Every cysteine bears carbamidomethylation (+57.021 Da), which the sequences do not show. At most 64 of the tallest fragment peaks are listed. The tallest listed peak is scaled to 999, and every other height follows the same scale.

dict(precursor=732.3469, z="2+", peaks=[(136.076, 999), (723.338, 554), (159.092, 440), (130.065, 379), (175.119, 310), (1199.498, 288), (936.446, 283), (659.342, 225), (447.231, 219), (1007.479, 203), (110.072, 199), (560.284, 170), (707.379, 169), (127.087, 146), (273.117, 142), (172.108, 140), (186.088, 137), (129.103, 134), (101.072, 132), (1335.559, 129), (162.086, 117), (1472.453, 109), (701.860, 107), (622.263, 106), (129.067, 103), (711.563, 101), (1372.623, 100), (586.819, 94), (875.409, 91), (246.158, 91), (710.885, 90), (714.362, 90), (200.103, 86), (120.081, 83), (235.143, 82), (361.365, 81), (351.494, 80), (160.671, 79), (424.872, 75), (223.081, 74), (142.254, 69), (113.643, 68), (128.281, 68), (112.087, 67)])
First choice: QAEQANDFLSNAR - confident
Elemental formula: C60H94N20O23; Precursor error: -0.6 ppm; Explained intensity: 33%; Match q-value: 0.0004; Measured neutral mass: 1462.679 Da
Fragment ions: 175.119 y1 | 246.158 y2 | 447.231 y4 | 707.379 y6 | 936.446 y8 | 1007.479 y9 | 200.103 b2 | 101.072 a1 | 172.108 a2 | 723.338 precursor-H2O^2 | 273.117 int SNA | 112.087 imm R-NH3 | 120.081 imm F

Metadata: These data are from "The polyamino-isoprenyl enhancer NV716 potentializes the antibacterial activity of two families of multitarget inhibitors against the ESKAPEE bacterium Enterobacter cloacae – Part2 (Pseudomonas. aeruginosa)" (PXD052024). Sampled organism(s): Pseudomonas aeruginosa BWHPSA046. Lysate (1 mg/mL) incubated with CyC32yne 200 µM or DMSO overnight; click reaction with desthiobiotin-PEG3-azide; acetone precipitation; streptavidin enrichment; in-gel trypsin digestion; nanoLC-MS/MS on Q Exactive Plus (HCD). Conditions of this sample: strain: PAO1; material: total cell lysate; extract: streptavidin enrichment of desthiobiotin-clicked proteins. Enzymatic digestion was performed using trypsin. Data were collected on Q Exactive Plus. Where isotope peaks gave a fragment's charge, it was converted to its singly charged m/z.